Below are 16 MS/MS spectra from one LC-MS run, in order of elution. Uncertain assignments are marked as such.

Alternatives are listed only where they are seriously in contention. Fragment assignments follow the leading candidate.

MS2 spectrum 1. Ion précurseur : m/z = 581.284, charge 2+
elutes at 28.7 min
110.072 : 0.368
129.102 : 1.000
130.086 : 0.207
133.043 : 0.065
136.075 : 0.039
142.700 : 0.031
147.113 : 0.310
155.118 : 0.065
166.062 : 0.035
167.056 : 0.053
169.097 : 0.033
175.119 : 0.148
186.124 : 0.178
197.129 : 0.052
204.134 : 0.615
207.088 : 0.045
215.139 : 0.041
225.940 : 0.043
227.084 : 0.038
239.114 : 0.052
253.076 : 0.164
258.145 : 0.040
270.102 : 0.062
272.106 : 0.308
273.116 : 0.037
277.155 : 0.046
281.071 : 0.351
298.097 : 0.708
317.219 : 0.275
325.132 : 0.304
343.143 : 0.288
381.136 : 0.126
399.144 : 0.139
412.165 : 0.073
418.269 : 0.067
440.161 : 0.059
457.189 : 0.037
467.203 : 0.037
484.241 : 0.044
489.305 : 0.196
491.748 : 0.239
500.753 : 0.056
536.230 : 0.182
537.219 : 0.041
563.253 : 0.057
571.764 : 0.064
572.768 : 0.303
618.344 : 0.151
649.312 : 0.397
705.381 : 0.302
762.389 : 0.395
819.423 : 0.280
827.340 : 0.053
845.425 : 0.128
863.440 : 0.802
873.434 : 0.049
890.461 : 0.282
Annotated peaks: none made
Proposed sequence: no peptide assigned

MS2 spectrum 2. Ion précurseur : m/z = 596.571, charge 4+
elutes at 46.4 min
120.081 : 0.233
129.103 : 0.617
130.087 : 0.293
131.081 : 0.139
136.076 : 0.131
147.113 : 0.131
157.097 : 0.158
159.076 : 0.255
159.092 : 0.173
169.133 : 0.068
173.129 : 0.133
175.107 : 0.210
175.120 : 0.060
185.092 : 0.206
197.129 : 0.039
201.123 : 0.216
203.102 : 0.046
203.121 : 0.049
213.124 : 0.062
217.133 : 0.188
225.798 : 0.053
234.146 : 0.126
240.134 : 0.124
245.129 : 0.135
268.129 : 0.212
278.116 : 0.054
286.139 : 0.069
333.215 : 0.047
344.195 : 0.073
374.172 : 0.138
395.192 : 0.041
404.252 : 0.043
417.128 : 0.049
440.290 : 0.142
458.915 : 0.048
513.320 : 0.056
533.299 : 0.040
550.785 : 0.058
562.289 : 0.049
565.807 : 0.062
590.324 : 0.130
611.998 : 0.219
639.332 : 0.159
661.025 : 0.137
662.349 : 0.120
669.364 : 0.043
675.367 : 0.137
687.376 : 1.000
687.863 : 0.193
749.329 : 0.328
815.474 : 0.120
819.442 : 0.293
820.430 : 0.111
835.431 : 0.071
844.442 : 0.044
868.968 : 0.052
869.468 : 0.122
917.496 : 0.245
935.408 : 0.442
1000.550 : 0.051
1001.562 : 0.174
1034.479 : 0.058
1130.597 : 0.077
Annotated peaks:
  120.081 F immonium
  129.103 y1-H2O
  130.087 y1-NH3
  147.113 y1
  175.107 a2
  185.092 b2-H2O
  203.102 b2
  286.139 b3-H2O
  344.195 internal VFP
  440.290 y4
  611.998 y18+++
  661.025 y19+++
  662.349 y13++
  819.442 y16++
  868.968 y17++
  917.496 y18++
Proposed sequence: TTTVFPVGEKPRPGNSSSTPPVK
Chance of being right: 90%
Modified residues: none
Monoisotopic mass: 2382.2543 Da
Share of listed intensity explained: 33%

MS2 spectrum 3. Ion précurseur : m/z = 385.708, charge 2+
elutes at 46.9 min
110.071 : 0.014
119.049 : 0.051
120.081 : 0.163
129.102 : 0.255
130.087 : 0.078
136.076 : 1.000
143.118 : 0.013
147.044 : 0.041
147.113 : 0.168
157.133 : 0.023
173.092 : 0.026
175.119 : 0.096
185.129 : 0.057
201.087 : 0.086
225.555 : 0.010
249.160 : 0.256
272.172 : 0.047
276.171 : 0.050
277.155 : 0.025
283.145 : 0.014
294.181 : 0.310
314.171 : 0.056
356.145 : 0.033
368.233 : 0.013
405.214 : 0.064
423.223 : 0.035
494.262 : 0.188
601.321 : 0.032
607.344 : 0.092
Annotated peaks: none made
Proposed sequence: no confident match

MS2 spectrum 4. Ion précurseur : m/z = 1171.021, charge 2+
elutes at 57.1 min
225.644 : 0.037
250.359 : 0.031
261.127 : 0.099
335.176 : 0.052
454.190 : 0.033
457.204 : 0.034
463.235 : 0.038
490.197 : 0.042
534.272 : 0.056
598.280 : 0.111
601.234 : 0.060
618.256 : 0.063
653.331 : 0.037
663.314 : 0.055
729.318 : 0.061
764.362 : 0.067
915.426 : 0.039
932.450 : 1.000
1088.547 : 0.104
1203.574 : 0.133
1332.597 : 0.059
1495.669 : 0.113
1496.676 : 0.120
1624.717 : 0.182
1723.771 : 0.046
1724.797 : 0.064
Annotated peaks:
  261.127 b2
  335.176 y3
  463.235 y4
  490.197 b4
  534.272 y5
  598.280 internal PATEAQ
  601.234 b6-NH3
  618.256 b6
  653.331 b7-CH4SO
  663.314 y6
  764.362 y7
  915.426 y9-NH3
  932.450 y9
  1088.547 y11
  1203.574 y12
  1495.669 y14
  1496.676 y14 13C
  1624.717 y15
Proposed sequence: M[+15.9949]LNDGAVEYEDGVPATEAQMGK
Chance of being right: 99%
Modified residues: oxidation on M1
Monoisotopic mass: 2340.0250 Da
Share of listed intensity explained: 87%

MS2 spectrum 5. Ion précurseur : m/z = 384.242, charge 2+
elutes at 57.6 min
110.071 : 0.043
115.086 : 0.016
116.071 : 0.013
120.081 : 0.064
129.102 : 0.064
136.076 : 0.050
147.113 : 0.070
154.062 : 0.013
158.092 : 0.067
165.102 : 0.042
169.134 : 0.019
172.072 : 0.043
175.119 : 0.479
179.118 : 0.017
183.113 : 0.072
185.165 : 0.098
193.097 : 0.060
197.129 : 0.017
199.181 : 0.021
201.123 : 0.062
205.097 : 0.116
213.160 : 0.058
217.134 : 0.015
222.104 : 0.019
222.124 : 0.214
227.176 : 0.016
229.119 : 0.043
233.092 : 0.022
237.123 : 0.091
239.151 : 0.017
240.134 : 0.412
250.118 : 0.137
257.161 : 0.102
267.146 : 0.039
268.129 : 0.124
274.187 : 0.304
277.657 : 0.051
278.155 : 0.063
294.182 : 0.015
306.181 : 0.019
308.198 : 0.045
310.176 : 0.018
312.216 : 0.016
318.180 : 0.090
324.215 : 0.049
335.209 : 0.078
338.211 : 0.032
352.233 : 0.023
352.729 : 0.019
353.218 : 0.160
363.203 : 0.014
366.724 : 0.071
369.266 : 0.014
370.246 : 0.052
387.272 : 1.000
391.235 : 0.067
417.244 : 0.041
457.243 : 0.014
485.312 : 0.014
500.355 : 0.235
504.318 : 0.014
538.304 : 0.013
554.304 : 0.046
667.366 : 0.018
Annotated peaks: none made
Proposed sequence: no confident match

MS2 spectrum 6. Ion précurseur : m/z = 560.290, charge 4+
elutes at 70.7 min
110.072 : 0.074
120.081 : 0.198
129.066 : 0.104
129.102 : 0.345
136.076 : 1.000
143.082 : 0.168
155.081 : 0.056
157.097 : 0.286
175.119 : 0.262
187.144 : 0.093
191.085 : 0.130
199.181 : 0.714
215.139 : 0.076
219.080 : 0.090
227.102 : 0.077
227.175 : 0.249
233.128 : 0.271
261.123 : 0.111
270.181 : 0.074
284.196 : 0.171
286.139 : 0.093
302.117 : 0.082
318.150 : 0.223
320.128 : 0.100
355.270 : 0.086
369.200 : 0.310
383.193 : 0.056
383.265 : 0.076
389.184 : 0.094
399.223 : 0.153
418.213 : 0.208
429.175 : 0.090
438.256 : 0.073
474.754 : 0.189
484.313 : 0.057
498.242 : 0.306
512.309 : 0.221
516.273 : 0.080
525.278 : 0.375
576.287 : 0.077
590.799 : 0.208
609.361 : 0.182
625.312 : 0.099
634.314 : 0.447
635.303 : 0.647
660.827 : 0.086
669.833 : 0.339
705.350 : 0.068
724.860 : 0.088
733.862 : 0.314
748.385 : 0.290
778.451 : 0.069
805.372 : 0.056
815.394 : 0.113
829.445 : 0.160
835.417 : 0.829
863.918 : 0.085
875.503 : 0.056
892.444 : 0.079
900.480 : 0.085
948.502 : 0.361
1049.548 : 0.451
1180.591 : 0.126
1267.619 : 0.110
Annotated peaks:
  110.072 H immonium
  129.066 internal GA
  129.102 internal GV-CO
  136.076 Y immonium
  143.082 internal AA
  157.097 internal GV
  175.119 y1
  187.144 internal TL-CO
  191.085 internal SM-CO
  199.181 a2
  215.139 internal TL
  219.080 internal SM
  227.102 internal EP
  227.175 b2
  233.128 internal PY-CO
  261.123 internal PY
  270.181 internal IGV
  284.196 b3
  286.139 internal GVE
  302.117 internal SMT-H2O
  318.150 y5++
  320.128 internal SMT
  355.270 a4
  369.200 y3
  383.193 internal GVEP
  383.265 b4
  389.184 internal PYGA
  399.223 internal IGVE
  418.213 y7++
  474.754 y8++
  484.313 a5
  498.242 y4
  512.309 b5
  516.273 y9-H2O++
  525.278 y9++
  576.287 y16+++
  590.799 y10++
  609.361 b6
  625.312 y11-H2O++
  634.314 y11++
  635.303 y5
  660.827 y12-H2O++
  669.833 y12++
  705.350 y13++
  724.860 y14-H2O++
  733.862 y14++
  748.385 y6
  815.394 y15++
  829.445 b8
  835.417 y7
  863.918 y16++
  900.480 b9
  948.502 y8
  1049.548 y9
  1180.591 y10
  1267.619 y11
Proposed sequence: IIGVEPYGAASMTLSLHEGHR
Chance of being right: 99%
Modified residues: none
Monoisotopic mass: 2237.1263 Da
Share of listed intensity explained: 95%

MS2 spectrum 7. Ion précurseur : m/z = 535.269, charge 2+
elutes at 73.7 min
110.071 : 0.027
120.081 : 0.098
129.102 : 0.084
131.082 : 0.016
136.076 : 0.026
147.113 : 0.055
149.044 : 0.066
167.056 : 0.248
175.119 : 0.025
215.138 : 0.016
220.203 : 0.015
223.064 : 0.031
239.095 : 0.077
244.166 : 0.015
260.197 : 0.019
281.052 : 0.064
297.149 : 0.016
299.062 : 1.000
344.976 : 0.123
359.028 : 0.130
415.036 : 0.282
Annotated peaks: none made
Proposed sequence: no reliable match

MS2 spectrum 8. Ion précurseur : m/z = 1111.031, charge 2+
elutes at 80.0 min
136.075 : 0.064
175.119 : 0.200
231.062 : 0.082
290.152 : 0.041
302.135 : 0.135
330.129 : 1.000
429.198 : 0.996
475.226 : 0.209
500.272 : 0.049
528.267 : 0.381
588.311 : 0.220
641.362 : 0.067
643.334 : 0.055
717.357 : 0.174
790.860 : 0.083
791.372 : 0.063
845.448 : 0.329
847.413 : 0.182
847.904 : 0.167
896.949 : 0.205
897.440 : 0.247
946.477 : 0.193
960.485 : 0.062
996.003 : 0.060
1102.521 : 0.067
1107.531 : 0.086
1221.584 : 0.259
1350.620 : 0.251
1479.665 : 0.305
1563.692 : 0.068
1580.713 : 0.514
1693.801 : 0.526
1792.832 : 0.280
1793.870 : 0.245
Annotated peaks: none made
Proposed sequence: no confident match

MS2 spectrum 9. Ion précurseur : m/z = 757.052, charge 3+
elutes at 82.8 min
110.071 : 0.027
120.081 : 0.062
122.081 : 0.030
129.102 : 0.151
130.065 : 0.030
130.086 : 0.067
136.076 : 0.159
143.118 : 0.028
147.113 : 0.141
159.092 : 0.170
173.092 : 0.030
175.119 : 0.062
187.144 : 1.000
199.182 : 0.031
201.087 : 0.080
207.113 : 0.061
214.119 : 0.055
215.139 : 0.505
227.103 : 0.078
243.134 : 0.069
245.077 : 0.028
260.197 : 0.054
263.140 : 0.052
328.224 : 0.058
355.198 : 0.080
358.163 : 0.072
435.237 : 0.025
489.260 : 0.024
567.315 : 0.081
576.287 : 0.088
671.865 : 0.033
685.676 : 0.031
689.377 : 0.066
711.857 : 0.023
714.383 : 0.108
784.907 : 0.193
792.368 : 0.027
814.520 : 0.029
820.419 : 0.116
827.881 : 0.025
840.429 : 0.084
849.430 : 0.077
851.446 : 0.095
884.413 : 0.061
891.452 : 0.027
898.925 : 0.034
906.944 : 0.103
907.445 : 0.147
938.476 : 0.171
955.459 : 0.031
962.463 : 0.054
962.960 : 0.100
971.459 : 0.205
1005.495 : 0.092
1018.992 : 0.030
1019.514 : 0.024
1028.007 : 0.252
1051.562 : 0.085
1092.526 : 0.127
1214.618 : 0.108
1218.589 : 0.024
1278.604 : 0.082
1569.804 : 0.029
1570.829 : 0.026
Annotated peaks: none made
Proposed sequence: no peptide assigned

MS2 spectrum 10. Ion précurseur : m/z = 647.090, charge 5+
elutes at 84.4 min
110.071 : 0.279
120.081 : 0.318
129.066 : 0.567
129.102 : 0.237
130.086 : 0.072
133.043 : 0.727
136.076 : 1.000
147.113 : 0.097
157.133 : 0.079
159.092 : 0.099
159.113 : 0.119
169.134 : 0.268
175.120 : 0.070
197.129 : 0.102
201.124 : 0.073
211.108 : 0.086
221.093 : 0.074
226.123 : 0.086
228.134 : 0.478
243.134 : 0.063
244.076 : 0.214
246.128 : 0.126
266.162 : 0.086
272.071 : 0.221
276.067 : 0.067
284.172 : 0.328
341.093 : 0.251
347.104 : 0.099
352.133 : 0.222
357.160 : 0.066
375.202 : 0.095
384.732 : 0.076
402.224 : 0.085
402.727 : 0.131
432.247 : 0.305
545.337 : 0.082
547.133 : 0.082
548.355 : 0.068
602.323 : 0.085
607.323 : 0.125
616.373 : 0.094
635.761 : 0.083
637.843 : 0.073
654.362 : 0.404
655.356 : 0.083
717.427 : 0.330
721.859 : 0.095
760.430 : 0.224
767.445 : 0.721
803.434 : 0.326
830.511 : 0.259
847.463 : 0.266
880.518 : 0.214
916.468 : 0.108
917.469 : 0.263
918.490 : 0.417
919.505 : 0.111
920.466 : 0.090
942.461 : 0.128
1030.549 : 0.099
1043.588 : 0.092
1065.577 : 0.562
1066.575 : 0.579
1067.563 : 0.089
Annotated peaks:
  110.071 H immonium
  129.102 y1-H2O
  130.086 y1-NH3
  133.043 C(cam) immonium
  136.076 Y immonium
  147.113 y1
  266.162 y2-H2O
  272.071 b2-H2O
  284.172 y2
  347.104 internal C[+57.0215]DA
  357.160 internal PVC[+57.0215]
  432.247 y7-NH3++
  547.133 b4-H2O
  602.323 y9++
  654.362 y5
  767.445 y6
  880.518 y7
  1043.588 y8
Proposed sequence: EC[+57.0215]C[+57.0215]DAAEDIKDHDPVC[+57.0215]LC[+57.0215]YIIEQIHK
Chance of being right: 90%
Modified residues: carbamidomethylation on C2, carbamidomethylation on C3, carbamidomethylation on C16 and carbamidomethylation on C18
Monoisotopic mass: 3230.4141 Da
Share of listed intensity explained: 38%

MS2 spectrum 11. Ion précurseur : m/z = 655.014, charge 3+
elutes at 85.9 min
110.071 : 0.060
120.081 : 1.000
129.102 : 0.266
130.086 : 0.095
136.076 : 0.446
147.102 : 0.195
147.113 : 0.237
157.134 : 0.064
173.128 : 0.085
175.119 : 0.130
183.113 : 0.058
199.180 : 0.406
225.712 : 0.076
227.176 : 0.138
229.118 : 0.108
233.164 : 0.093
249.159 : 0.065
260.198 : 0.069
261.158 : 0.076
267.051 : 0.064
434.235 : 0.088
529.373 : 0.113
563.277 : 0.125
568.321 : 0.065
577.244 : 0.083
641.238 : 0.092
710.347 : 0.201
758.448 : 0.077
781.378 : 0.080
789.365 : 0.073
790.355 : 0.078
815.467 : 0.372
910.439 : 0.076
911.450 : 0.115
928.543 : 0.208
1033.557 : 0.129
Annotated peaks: none made
Proposed sequence: no peptide assigned

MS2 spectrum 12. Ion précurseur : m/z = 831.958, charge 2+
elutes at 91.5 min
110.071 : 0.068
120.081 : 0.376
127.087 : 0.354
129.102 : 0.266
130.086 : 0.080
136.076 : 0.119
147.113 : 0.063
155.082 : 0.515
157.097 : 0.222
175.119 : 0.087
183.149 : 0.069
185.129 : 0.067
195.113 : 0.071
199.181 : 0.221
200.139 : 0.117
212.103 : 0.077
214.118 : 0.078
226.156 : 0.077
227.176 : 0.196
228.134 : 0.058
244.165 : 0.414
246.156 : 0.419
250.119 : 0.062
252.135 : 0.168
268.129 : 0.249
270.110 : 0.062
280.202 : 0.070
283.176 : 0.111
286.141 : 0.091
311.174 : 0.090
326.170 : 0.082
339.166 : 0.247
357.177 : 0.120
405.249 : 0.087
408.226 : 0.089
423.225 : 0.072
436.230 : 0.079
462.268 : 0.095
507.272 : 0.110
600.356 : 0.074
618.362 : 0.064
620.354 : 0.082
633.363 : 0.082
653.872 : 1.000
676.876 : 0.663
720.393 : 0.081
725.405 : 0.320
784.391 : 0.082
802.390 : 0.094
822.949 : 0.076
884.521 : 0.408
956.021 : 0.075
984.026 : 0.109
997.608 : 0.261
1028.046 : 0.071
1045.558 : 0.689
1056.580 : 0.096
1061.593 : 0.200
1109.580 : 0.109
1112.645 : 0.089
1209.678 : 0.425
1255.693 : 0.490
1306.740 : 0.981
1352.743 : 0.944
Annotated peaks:
  120.081 F immonium
  129.102 a2
  130.086 y1-NH3
  147.113 y1
  157.097 b2
  214.118 b3
  226.156 y2-H2O
  244.165 y2
  252.135 internal GPP
  283.176 a4
  311.174 b4
  326.170 internal PID
  405.249 internal PPPI
  408.226 b5
  600.356 b7-H2O
  618.362 b7
  633.363 internal PPIPID
  676.876 y12++
  720.393 y6
  725.405 y13++
  822.949 precursor-H2O++
  1045.558 y9
  1255.693 y11
  1352.743 y12
Proposed sequence: GVGPPPIPIDEFSLPK
Chance of being right: 98%
Modified residues: none
Monoisotopic mass: 1661.9029 Da
Share of listed intensity explained: 42%

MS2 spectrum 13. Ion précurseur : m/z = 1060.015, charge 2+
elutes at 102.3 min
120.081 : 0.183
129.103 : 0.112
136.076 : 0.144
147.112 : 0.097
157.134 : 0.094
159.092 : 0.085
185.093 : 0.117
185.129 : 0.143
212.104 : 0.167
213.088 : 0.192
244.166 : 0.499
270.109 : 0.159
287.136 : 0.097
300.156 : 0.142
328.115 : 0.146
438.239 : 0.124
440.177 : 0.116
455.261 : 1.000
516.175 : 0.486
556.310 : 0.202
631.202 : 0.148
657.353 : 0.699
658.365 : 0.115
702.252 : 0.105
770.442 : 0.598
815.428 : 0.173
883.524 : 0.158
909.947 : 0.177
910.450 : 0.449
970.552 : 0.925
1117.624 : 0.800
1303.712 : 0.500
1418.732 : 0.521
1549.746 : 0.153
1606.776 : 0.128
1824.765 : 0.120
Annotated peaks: none made
Proposed sequence: no peptide assigned

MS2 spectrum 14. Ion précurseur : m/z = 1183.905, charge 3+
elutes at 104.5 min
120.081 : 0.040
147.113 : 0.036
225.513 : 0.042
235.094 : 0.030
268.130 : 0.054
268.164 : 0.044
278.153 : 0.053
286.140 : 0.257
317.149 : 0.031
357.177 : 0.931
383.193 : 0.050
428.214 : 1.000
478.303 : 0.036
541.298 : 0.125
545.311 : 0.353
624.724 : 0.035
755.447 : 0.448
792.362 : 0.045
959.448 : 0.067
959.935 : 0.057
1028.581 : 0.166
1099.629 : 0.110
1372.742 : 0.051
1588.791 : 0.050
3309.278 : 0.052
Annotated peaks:
  120.081 F immonium
  147.113 y1
  268.130 b3-H2O
  268.164 internal PAV
  278.153 y2
  286.140 b3
  357.177 b4
  428.214 b5
  478.303 internal PLPAV
  541.298 b6
  545.311 y5
  755.447 y7
  1028.581 y10
Proposed sequence: [+42.0106]-ATAAAIPTTTVQSFENDMATDGGSAASSVPLPAVMK
Chance of being right: 90%
Modified residues: acetylation on the N-terminus
Monoisotopic mass: 3548.7015 Da
Share of listed intensity explained: 85%

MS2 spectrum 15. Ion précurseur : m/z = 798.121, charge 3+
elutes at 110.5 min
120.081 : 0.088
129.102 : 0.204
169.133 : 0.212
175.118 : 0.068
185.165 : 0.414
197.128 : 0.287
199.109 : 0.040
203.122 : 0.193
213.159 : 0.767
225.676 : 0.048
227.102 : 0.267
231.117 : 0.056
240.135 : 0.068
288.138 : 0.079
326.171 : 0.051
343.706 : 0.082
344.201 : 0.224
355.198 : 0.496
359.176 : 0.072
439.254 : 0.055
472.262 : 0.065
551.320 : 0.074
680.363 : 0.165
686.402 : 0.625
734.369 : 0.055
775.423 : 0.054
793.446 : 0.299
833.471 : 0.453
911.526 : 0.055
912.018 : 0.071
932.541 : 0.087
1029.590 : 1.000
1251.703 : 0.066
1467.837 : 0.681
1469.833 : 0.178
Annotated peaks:
  120.081 F immonium
  169.133 internal PV-CO
  175.118 y1
  185.165 a2
  197.128 internal PV
  199.109 internal PE-CO
  203.122 internal VM-CO
  213.159 b2
  227.102 internal PE
  231.117 internal VM
  288.138 internal MVG
  326.171 internal PVE
  343.706 y6++
  344.201 b3
  355.198 internal PEK
  359.176 internal MVGA
  439.254 internal PVEL
  551.320 internal PEKPV
  680.363 internal PEKPVE
  686.402 y6
  833.471 y7
  911.526 y16++
  932.541 y8
  1029.590 y9
  1467.837 y13
Proposed sequence: LVMVGAPEKPVELPVFPLLMGR
Chance of being right: 90%
Modified residues: none
Monoisotopic mass: 2391.3422 Da
Share of listed intensity explained: 86%

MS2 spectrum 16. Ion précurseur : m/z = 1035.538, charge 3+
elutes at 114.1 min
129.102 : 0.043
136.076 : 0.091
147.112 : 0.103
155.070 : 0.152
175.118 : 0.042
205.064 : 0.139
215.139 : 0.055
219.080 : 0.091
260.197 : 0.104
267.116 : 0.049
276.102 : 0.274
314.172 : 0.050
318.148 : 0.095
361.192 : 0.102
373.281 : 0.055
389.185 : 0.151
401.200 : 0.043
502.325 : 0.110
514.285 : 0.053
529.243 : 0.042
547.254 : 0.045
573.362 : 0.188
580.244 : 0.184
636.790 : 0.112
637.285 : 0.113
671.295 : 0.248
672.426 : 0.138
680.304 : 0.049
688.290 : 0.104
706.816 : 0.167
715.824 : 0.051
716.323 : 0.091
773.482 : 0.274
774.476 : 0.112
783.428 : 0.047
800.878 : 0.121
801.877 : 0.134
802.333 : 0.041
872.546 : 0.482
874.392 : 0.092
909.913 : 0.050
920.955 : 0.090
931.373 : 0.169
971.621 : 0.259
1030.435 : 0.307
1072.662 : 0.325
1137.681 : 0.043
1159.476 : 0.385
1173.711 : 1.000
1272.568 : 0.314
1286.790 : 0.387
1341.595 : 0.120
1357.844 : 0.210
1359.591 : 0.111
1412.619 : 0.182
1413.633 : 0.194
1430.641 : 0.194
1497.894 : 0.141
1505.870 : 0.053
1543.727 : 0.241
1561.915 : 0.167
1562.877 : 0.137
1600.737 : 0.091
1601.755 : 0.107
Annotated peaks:
  129.102 y1-H2O
  136.076 Y immonium
  147.112 y1
  205.064 internal GM[+15.9949]
  215.139 internal IT
  219.080 internal M[+15.9949]A
  260.197 y2
  267.116 a2
  276.102 internal GM[+15.9949]A
  314.172 internal AEI
  318.148 internal LGM[+15.9949]
  373.281 y3
  389.185 internal ALGM[+15.9949]
  401.200 internal ELSA
  502.325 y4
  573.362 y5
  580.244 b9++
  636.790 b10++
  671.295 b11-H2O++
  672.426 y6
  680.304 b11++
  688.290 b5
  706.816 b12-H2O++
  715.824 b12++
  773.482 y7
  800.878 b14++
  802.333 b6
  872.546 y8
  874.392 b15++
  909.913 b16++
  931.373 b7
  971.621 y9
  1030.435 b8
  1072.662 y10
  1159.476 b9
  1173.711 y11
  1272.568 b10
  1286.790 y12
  1341.595 b11-H2O
  1357.844 y13
  1359.591 b11
  1412.619 b12-H2O
  1413.633 b12-NH3
  1430.641 b12
  1497.894 y15-CH4SO
  1543.727 b13
  1600.737 b14
Proposed sequence: YMQQHNEVELSALGM[+15.9949]AITTVVTVAEILK
Chance of being right: 99%
Modified residues: oxidation on M15
Monoisotopic mass: 3103.5934 Da
Share of listed intensity explained: 85%

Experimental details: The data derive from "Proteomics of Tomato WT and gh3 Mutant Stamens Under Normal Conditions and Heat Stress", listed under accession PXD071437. The sample analysed here came from Solanum lycopersicum. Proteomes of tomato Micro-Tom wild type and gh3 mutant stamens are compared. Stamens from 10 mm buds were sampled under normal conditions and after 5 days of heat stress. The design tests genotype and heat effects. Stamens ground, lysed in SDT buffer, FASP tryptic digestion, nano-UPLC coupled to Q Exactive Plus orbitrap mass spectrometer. For digestion, trypsin was used.